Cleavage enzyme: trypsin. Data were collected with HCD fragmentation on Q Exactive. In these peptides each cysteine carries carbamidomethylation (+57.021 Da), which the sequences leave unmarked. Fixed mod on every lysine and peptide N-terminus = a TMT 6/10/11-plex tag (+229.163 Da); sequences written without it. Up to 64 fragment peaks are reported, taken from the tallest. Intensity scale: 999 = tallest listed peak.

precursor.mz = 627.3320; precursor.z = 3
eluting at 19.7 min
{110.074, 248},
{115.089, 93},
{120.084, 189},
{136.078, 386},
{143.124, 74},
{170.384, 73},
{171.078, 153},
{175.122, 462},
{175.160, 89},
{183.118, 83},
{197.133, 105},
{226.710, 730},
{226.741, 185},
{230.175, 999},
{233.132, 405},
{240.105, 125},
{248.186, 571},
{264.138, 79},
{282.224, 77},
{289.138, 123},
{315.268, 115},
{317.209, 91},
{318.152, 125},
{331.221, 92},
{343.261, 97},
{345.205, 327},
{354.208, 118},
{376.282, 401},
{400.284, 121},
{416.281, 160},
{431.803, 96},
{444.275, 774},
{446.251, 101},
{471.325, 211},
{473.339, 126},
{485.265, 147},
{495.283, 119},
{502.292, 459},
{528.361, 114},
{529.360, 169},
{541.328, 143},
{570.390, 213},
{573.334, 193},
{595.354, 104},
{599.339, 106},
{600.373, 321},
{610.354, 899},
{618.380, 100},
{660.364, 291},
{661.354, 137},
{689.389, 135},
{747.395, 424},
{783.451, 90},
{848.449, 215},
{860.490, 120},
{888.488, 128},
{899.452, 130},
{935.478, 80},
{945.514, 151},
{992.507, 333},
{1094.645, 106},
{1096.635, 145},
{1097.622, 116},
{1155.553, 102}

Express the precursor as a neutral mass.
1878.974 Da, obtained as 3 × (m/z − 1.00728).

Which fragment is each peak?
y1+ +R	175.122
y4+ +PVM	502.292
y5+ +A	573.334
y6+ +S	660.364
y7+ +S	747.395
y8+ +T	848.449
y9+ +S	935.478
y10+ +G	992.507
y11+ +Y	1155.553
b1+ +D	345.205
b2+ +V	444.275
b3+ +P	541.328
b6+ +SPY	888.488
b7+ +G	945.514
y2-NH3+	289.138
y4-NH3+	485.265
b4-H2O+	610.354
a1+	317.209
a2+	416.281
a6+	860.490
internal VP	197.133
internal PYG	318.152
Imm-Y	136.078
whole tag	230.175

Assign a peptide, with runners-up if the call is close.
DVPSPYGSTSSAPVMR (secure, 99%)

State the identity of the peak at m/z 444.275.
The signal at m/z 444.275 is annotated b2+: the first 2 residues (DV), charge 1+.